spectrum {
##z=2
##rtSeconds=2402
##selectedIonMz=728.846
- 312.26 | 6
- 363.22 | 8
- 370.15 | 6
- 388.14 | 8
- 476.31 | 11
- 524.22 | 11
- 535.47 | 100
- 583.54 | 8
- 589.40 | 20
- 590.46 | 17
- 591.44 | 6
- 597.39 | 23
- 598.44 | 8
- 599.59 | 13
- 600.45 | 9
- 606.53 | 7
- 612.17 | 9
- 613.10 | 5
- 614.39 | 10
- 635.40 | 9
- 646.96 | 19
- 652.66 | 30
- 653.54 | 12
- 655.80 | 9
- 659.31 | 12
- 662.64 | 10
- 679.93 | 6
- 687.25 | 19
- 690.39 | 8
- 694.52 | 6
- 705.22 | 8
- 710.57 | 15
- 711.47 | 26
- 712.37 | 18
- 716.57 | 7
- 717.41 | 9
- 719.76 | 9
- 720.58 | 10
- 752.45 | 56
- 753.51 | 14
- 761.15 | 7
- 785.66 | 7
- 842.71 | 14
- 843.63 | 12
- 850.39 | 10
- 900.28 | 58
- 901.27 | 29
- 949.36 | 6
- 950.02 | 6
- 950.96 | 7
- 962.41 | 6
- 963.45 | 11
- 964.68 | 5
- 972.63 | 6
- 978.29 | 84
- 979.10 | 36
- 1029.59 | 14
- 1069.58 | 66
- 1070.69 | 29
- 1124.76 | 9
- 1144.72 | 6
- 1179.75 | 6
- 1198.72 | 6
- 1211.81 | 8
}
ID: EEEPGYYLLESK (high)
PTMs: none
Elemental formula: C66H97N13O24
Calculated mass: 1455.6769 Da
Explained intensity: 38%
Cleavages seen: 7 of 11
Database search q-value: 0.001
Source protein: Putative lipoprotein YvcA (yvcA, O06965)
Location: 67-78
What each peak is: y9(2+) = 535.47, y9 = 1069.58, y6 = 752.45, y9 M+1 = 1070.69, y5 = 589.40, b6-H2O = 687.25, y6 M+1 = 753.51, b5-H2O = 524.22, y4 = 476.31, b8-H2O = 963.45, b7-H2O = 850.39, parent-H2O(2+) = 719.76, b6 = 705.22, b3 = 388.14, y3 = 363.22, y10 = 1198.72, b3-H2O = 370.15, y8 = 972.63

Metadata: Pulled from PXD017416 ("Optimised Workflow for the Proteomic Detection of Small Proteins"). The sample under study is from Bacillus subtilis subsp. subtilis str. 168. Sample details: strain: 168 trp+; material: cells (intracellular proteins); extract: Lys-C digest; method: LTQ Orbitrap Elite, CID. Fragmentation type: CID. MS2 resolution: low (0.5 m/z tolerance).